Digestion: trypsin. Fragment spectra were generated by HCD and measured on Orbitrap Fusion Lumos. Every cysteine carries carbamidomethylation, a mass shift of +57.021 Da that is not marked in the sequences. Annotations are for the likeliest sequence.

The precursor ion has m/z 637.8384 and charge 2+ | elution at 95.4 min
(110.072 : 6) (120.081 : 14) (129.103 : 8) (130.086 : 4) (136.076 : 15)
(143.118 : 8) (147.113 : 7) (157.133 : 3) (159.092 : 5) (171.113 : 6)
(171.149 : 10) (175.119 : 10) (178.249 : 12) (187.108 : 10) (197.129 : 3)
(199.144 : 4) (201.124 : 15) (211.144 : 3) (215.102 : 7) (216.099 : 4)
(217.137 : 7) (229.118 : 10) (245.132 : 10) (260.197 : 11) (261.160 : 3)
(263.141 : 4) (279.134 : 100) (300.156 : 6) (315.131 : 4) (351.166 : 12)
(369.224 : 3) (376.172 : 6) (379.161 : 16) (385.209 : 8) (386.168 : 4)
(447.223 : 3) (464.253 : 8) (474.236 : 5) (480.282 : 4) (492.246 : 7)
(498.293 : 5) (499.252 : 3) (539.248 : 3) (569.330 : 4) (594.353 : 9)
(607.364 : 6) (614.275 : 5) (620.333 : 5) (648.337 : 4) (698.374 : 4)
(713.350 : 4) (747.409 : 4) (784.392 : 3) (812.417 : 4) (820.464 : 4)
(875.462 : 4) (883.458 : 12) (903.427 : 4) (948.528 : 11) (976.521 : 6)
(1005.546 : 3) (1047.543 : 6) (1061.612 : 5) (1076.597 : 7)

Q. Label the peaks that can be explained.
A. y2 +PY = 279.13 | b2 +AV = 171.11 | b4 +VD = 385.21 | b5 +I = 498.29 | b6 +A = 569.33 | b7 +E = 698.37 | b8 +N = 812.42 | b9 +A = 883.46 | b5-H2O = 480.28 | a2 = 143.12 | internal-DIA = 300.16 | internal-AEN = 315.13 | internal-AENA = 386.17 | imm. Y = 136.08

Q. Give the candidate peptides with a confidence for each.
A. AVVDIAENAIPY (99%)

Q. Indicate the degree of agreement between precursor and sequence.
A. Using the theoretical m/z of 637.8350, one obtains an error of +5.4 ppm.

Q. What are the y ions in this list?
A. y2.

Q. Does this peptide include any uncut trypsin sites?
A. No missed sites.